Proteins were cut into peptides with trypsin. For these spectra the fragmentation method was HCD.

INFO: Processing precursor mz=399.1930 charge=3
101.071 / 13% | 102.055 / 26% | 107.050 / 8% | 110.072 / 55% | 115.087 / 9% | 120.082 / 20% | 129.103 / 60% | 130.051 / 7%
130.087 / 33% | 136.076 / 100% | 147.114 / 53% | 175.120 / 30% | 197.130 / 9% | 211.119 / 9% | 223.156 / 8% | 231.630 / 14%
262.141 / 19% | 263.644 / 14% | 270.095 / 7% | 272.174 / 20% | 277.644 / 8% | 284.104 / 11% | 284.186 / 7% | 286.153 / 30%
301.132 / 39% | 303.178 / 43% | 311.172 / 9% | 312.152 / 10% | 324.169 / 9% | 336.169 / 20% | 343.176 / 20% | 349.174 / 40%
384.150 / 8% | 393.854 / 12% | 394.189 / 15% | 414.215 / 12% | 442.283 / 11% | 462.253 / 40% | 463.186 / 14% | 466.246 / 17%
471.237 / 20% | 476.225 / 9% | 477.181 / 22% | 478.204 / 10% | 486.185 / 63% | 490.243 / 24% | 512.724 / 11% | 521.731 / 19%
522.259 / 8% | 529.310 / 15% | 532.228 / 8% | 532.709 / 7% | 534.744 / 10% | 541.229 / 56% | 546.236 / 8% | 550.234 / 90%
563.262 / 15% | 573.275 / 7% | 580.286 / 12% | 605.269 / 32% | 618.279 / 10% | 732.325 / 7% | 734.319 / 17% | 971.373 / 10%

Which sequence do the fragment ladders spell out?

In neutral form, the 3+ precursor at m/z 399.1930 has a mass of 1194.557 Da.

Stepping through the y ions from the C-terminus, beginning from water plus a proton (19.018):
y1 147.114: +128.096 = K
y2 262.141: +115.027 = D
y3 349.174: +87.033 = S
y4 462.253: +113.079 = L/I
From: last y ion; to: whole peptide (MH+); difference: 733.31 = unidentified residues

b series, read from the N-terminus, beginning at a proton (1.007):
b? 343.176: +342.169 = a gap (could be R + W, in either order)
b? 490.243: +147.067 = F
b? 605.269: +115.026 = a mass that would fit D
b? 734.319: +129.050 = E

The steps fix [342.169]F[115.026]ELSDK, where a mass stands for residues that they leave open. I and L are not distinguished.

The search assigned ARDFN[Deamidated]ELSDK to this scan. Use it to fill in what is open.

342.169 Da is ARD, whose residues add up to 342.165.
115.026 Da is N[Deamidated], whose residues add up to 115.027.
Its calculated mass is 1194.552 Da, and the precursor gives 1194.557.

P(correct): 99%
Peak assignments: 147.114: y1 | 262.141: y2 | 349.174: y3 | 462.253: y4 | 231.630: y4^2 | 343.176: b3 | 490.243: b4 | 605.269: b5 | 734.319: b6 | 129.103: y1-H2O | 130.087: y1-NH3 | 211.119: b2-NH3 | 102.055: imm E | 120.082: imm F